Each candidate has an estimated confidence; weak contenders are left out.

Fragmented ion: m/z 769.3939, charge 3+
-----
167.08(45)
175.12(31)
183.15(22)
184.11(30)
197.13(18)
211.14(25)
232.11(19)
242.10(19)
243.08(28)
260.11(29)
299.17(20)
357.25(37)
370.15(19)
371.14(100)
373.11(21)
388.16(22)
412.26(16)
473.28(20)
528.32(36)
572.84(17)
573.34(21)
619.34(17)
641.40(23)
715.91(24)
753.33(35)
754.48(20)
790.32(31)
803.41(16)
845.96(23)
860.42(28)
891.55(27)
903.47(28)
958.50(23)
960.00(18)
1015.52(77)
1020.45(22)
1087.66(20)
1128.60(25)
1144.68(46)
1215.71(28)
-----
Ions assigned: 357.25 is y3 +PLK | 528.32 is y5 +GN | 641.40 is y6 +I | 754.48 is y7 +L | 891.55 is y8 +H | 1087.66 is y10 +PV | 1144.68 is y11 +G | 572.84 is y11++ | 1215.71 is y12 +A | 715.91 is y14++ +SQ | 845.96 is y16++ +ME | 903.47 is y17++ +D | 960.00 is y18++ +I | 260.11 is b2 +QM | 388.16 is b3 +Q | 1015.52 is y19-NH3++ | 242.10 is b2-H2O | 243.08 is b2-NH3 | 370.15 is b3-H2O | 371.14 is b3-NH3 | 232.11 is a2 | 183.15 is internal PL-CO | 197.13 is internal PV | 211.14 is internal PL
Top candidate: QMQIDMESQAGPVHLIGNPLK
Reliability: 99%
Could also be: none
PTMs: none | Molecular formula: C99H164N28O31S2 | Precursor mass error: +1.7 ppm | Matched intensity: 64% | From protein: CAIB/BAIF family protein (SPO2886, Q5LPG2) | Position in protein: 346-366 | Organism: Ruegeria pomeroyi | Observed mass: 2305.160 Da | Order taken from the database: Q1-M2, M6-E7, S8-Q9, P12-V13, G17-N18, P19-K21

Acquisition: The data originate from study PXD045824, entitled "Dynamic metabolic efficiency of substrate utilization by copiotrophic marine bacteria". The study's record names Alteromonas macleodii and Ruegeria pomeroyi DSS-3. Sample conditions: strain: DSS-3; material: cells; medium: acetate. Enzyme used for proteolysis: trypsin. Measurements were performed with Orbitrap Fusion as the instrument.